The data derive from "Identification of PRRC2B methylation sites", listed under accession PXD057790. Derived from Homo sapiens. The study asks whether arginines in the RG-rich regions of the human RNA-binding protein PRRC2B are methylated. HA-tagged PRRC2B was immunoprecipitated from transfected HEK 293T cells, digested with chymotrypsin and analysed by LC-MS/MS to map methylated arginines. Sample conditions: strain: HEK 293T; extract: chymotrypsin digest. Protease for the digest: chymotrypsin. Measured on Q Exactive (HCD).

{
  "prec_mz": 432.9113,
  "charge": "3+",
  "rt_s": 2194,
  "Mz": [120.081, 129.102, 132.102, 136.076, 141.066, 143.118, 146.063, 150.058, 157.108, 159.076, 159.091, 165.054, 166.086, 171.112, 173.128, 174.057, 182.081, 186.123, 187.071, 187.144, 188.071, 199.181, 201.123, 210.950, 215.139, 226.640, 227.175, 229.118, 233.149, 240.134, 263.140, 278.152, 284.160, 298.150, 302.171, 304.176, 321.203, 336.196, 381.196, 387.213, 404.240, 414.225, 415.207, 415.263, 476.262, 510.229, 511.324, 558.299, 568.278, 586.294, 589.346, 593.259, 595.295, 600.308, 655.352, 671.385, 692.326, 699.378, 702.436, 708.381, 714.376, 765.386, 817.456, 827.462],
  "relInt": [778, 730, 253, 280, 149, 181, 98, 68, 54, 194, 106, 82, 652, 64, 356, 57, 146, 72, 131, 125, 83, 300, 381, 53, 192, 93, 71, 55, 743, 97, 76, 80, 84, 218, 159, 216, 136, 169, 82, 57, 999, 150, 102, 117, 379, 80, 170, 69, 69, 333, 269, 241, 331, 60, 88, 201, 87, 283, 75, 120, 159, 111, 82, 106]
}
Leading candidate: RHSVDLIGRPF
P(correct): 99%
Cleavages seen: 7 of 10 | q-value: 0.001 | Species: Homo sapiens
Assigned peaks: 120.081 [immonium F]; 166.086 [y1]; 476.262 [y4]; 595.295 [b5]; 589.346 [y5]; 298.150 [b5++]; 708.381 [b6]; 381.196 [b3]; 817.456 [y7]; 263.140 [y2]; 702.436 [y6]